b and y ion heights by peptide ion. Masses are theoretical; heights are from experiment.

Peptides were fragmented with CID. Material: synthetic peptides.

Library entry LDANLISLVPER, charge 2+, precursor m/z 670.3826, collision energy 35
229.1183	1	b(2)
300.1554	1	b(3)
304.1616	1	y(2)
350.7030	1	y(6)++
401.2143	100	y(3)
407.2451	1	y(7)++
414.1983	7	b(4)
500.2827	46	y(4)
520.8086	1	y(9)++
527.2824	19	b(5)
556.3271	2	y(10)++
613.3668	16	y(5)
613.8406	16	y(11)++
640.3665	24	b(6)
700.3988	71	y(6)
727.3985	4	b(7)
813.4828	53	y(7)
840.4825	14	b(8)
926.5670	6	y(8)
939.5510	52	b(9)
1036.6038	1	b(10)
1040.6099	3	y(9)
1111.6470	2	y(10)
1165.6464	1	b(11)
1226.6740	1	y(11)

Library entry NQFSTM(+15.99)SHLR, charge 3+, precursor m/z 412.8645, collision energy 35
144.6051	1	y(2)++
175.1190	1	y(1)
213.1346	1	y(3)++
243.1088	19	b(2)
256.6506	2	y(4)++
288.2030	1	y(2)
330.1683	2	y(5)++
380.6922	7	y(6)++
390.1772	5	b(3)
424.2082	17	y(7)++
475.1953	1	b(8)++
497.7424	100	y(8)++
512.2939	1	y(4)
561.7717	2	y(9)++
578.2569	1	b(5)
659.3293	1	y(5)
725.2923	1	b(6)
760.3770	1	y(6)
812.3243	1	b(7)
847.4091	1	y(7)
994.4775	1	y(8)

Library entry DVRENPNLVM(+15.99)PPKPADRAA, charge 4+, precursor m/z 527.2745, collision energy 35
161.0921	1	y(2)
186.1055	1	b(3)++
215.1026	1	b(2)
243.4732	1	y(7)+++
250.6268	1	b(4)++
252.1323	1	y(5)++
300.6586	1	y(6)++
307.6483	1	b(5)++
308.1750	2	y(9)+++
317.1932	1	y(3)
356.1747	3	b(6)++
357.1868	5	y(10)+++
364.7061	1	y(7)++
371.2037	1	b(3)
390.2096	9	y(11)+++
413.1961	17	b(7)++
413.2325	17	y(8)++
427.9043	3	y(12)+++
432.2201	1	y(4)
461.7589	27	y(9)++
465.9186	1	y(13)+++
469.7382	43	b(8)++
498.2695	100	y(14)+++
500.2463	2	b(4)
502.9293	9	b(13)+++
503.2572	9	y(5)
535.2766	62	y(10)++
535.2802	62	b(14)+++
536.2839	10	y(15)+++
558.9592	1	b(15)+++
579.2980	1	y(16)+++
584.8108	65	y(11)++
592.7900	2	b(10)++
597.3016	4	b(16)+++
600.3100	4	y(6)
614.2892	34	b(5)
631.3317	7	y(17)+++
641.3165	43	b(11)++
641.3528	43	y(12)++
673.0143	3	b(18)+++
689.8428	2	b(12)++
698.3743	7	y(13)++
711.3420	1	b(6)
728.4050	1	y(7)
746.9007	2	y(14)++
802.4167	1	b(14)++
803.9221	1	y(15)++
825.3849	5	b(7)
825.4577	5	y(8)
868.4434	1	y(16)++
895.4487	1	b(16)++
922.5105	1	y(9)
938.4690	1	b(8)
946.4940	1	y(17)++
973.4993	1	b(17)++
1037.5375	1	b(9)
1168.6143	1	y(11)
1184.5729	1	b(10)

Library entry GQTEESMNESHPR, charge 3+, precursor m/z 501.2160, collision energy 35
175.1190	1	y(1)
186.0873	9	b(2)
205.1190	1	y(3)++
248.6350	1	y(4)++
272.1717	2	y(2)
287.1350	2	b(3)
313.1562	1	y(5)++
370.1777	2	y(6)++
409.2306	1	y(3)
416.1776	2	b(4)
435.6980	3	y(7)++
479.2140	11	y(8)++
496.2627	6	y(4)
543.7353	13	y(9)++
545.2202	1	b(5)
608.2566	27	y(10)++
615.7382	1	b(11)++
625.3052	2	y(5)
632.2522	1	b(6)
658.7804	100	y(11)++
664.2646	2	b(12)++
722.8097	1	y(12)++
739.3482	1	y(6)
763.2927	1	b(7)

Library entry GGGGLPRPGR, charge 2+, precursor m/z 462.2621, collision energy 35
172.0717	5	b(3)
175.1190	26	y(1)
229.0931	37	b(4)
232.1404	3	y(2)
291.6772	43	y(5)++
298.1692	9	b(7)++
329.1932	95	y(3)
342.1772	30	b(5)
346.6956	8	b(8)++
348.2192	10	y(6)++
375.2063	7	b(9)++
376.7299	14	y(7)++
405.2407	30	y(8)++
433.7514	26	y(9)++
485.2943	100	y(4)
582.3470	65	y(5)
595.3311	58	b(7)
692.3839	4	b(8)
695.4311	4	y(6)
749.4053	27	b(9)
752.4526	1	y(7)
809.4741	2	y(8)
866.4955	2	y(9)

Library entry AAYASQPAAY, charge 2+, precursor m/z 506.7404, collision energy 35
143.0815	1	b(2)
182.0812	16	y(1)
253.1183	5	y(2)
306.1448	3	b(3)
324.1554	1	y(3)
377.1819	6	b(4)
421.2082	85	y(4)
464.2140	8	b(5)
549.2667	12	y(5)
592.2725	100	b(6)
636.2988	10	y(6)
689.3253	1	b(7)
707.3359	4	y(7)
760.3624	9	b(8)
831.3995	32	b(9)
870.3992	1	y(8)

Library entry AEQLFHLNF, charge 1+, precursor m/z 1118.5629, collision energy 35
329.1456	1	b(3)
393.2133	1	y(3)
442.2296	2	b(4)
530.2722	24	y(4)
589.2980	5	b(5)
677.3406	10	y(5)
726.3569	46	b(6)
790.4246	7	y(6)
839.4410	100	b(7)
918.4832	8	y(7)
953.4839	53	b(8)
1047.5258	1	y(8)

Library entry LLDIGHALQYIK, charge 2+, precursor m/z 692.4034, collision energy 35
227.1754	4	b(2)
260.1969	4	y(2)
325.1870	1	b(6)++
342.2024	35	b(3)
360.7056	1	b(7)++
368.2236	1	y(6)++
423.2602	13	y(3)
436.7531	11	y(7)++
455.2864	3	b(4)
465.2638	9	y(8)++
481.2769	3	b(9)++
512.3079	6	b(5)
521.8058	45	y(9)++
551.3188	13	y(4)
562.8086	10	b(10)++
579.3193	78	y(10)++
619.3506	2	b(11)++
635.8613	22	y(11)++
649.3668	18	b(6)
664.4028	24	y(5)
720.4039	17	b(7)
735.4399	34	y(6)
833.4880	16	b(8)
872.4988	37	y(7)
929.5203	100	y(8)
961.5466	20	b(9)
1042.6044	18	y(9)
1124.6099	26	b(10)
1157.6313	29	y(10)
1237.6940	26	b(11)
1270.7155	1	y(11)

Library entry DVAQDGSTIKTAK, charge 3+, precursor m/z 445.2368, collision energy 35
147.1128	1	y(1)
215.1026	9	b(2)
218.1499	1	y(2)
224.1499	1	y(4)++
280.6920	1	y(5)++
286.1397	1	b(3)
319.1976	1	y(3)
331.2158	1	y(6)++
374.7318	1	y(7)++
403.2425	1	y(8)++
414.1983	1	b(4)
447.2926	1	y(4)
460.7560	3	y(9)++
508.2564	1	b(10)++
524.7853	6	y(10)++
529.2253	1	b(5)
560.3038	100	y(11)++
560.3766	100	y(5)
586.2467	1	b(6)
594.2988	1	b(12)++
609.8381	1	y(12)++
661.4243	1	y(6)
673.2787	1	b(7)
774.3264	1	b(8)
805.4778	1	y(8)
887.4105	1	b(9)
920.5048	1	y(9)

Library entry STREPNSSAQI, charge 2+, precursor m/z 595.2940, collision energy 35
189.0870	1	b(2)
260.1605	9	y(2)
286.1454	1	b(5)++
331.1976	4	y(3)
343.1668	1	b(6)++
345.1881	8	b(3)
386.6828	1	b(7)++
418.2296	4	y(4)
430.1989	2	b(8)++
465.7174	10	b(9)++
474.2307	29	b(4)
501.2542	3	y(9)++
505.2617	4	y(5)
529.7467	100	b(10)++
551.7780	1	y(10)++
571.2834	3	b(5)
619.3046	1	y(6)
685.3264	9	b(6)
716.3574	11	y(7)
772.3584	11	b(7)
845.4000	5	y(8)
859.3904	12	b(8)
930.4276	33	b(9)
1001.5010	2	y(9)
1058.4861	3	b(10)

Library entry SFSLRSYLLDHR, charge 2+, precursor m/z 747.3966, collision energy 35
235.1077	1	b(2)
312.1779	49	y(2)
322.1397	1	b(3)
408.7218	1	y(6)++
421.2138	1	b(7)++
427.2048	1	y(3)
435.2238	1	b(4)
452.2378	1	y(7)++
477.7558	1	b(8)++
530.2883	1	y(8)++
534.2979	1	b(9)++
540.2889	1	y(4)
586.8304	1	y(9)++
591.3250	2	b(5)
630.3464	1	y(10)++
653.3729	1	y(5)
660.3408	2	b(11)++
678.3569	1	b(6)
816.4363	1	y(6)
841.4203	1	b(7)
903.4683	2	y(7)
954.5043	1	b(8)
1059.5695	1	y(8)
1067.5884	1	b(9)
1172.6534	1	y(9)
1182.6154	100	b(10)
1259.6855	1	y(10)
1319.6743	5	b(11)
1406.7539	1	y(11)